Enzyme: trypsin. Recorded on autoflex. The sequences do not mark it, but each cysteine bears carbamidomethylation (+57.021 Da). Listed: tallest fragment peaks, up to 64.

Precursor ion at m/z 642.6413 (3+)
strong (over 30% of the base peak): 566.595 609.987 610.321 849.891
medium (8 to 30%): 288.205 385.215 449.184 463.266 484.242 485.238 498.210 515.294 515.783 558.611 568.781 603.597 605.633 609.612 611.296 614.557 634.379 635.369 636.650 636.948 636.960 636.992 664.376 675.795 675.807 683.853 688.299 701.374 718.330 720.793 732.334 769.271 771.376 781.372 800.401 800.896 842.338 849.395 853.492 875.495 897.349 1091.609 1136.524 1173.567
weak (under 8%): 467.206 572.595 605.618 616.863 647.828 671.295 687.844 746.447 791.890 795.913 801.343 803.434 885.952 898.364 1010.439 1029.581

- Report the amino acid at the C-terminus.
  That is leucine or isoleucine (L/I).

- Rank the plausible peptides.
  1) RLDS[Phospho]CGKPGELGLPHPL (confidence 99%)

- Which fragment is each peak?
  b3 at 385.215, b7(2+) at 449.184, y4 at 463.266, y10(2+) at 515.294, precursor-98(3+) at 609.987, precursor-98(3+)+i at 610.321, precursor-18(3+) at 636.650, precursor-17(3+) at 636.960, b6-98 at 671.295, b12(2+) at 675.795, b13(2+) at 732.334, y7 at 746.447, b6 at 769.271, y14(2+) at 771.376, b15-98(2+) at 800.401, b15-98(2+)+i at 800.896, b15(2+) at 849.395, y8 at 875.495, b7 at 897.349, y10 at 1029.581

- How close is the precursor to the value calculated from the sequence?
  With a calculated m/z of 642.6483, the error comes to -10.9 ppm.

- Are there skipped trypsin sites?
  The enzyme failed to cut after R1, giving a count of 1.

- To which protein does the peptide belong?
  Solute carrier family 41 member 3 (SLC41A3, Q96GZ6), residues 10 to 26.